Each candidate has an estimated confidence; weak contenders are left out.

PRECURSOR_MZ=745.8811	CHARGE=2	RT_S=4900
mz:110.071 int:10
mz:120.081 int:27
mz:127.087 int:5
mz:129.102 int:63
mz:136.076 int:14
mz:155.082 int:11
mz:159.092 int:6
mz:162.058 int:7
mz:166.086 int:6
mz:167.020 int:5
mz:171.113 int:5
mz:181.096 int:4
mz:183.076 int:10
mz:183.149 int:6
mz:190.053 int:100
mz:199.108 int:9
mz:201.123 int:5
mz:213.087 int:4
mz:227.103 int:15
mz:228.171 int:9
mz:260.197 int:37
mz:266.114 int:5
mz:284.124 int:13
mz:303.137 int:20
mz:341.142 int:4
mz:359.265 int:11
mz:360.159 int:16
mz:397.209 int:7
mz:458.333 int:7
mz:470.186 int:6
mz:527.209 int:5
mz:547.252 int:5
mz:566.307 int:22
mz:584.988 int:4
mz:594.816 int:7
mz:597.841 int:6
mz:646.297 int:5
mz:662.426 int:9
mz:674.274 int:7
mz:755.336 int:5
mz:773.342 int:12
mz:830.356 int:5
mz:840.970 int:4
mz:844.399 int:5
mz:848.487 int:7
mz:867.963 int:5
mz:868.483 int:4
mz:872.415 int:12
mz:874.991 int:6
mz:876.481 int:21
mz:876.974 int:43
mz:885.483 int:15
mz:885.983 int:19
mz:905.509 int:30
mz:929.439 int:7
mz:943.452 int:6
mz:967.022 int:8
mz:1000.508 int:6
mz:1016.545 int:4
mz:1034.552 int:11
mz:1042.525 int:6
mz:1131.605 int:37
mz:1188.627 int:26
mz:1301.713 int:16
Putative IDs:
  [+42.0106]-M[+15.9949]LGPEGGEGFVVKL, secure
Mods: acetylation on the N-terminus and oxidation on M1
Formula: C67H107N15O21S
Calculated mass: 1489.7487 Da
Precursor mass error: -0.7 ppm
Share of listed intensity explained: 58%
Protein's organism: Homo sapiens
Measured neutral mass: 1489.748 Da
Annotation: imm(F) 120.081, internal GP-CO 127.087, internal GP 155.082, a1 162.058, internal LG 171.113, b1 190.053, internal PE-CO 199.108, internal PE 227.103, internal VK 228.171, y2 260.197, internal GPE-H2O 266.114, internal GPE 284.124, b2 303.137, y3 359.265, b3 360.159, internal LGPE 397.209, y4 458.333, internal PEGGE 470.186, internal PEGGEG 527.209, y11²⁺ 566.307, y12²⁺ 594.816, y6 662.426, y8 848.487, y9 905.509, y10-H2O 1016.545, y10 1034.552, y11 1131.605, y12 1188.627, y13 1301.713

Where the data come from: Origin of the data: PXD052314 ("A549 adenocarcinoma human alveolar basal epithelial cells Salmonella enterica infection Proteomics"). Species in the dataset: Escherichia coli and Homo sapiens. Conditions of this sample: strain: A549; material: cells. No protease digestion was performed before the peptides were measured. Fragment spectra were generated by HCD and measured on Orbitrap Exploris 480.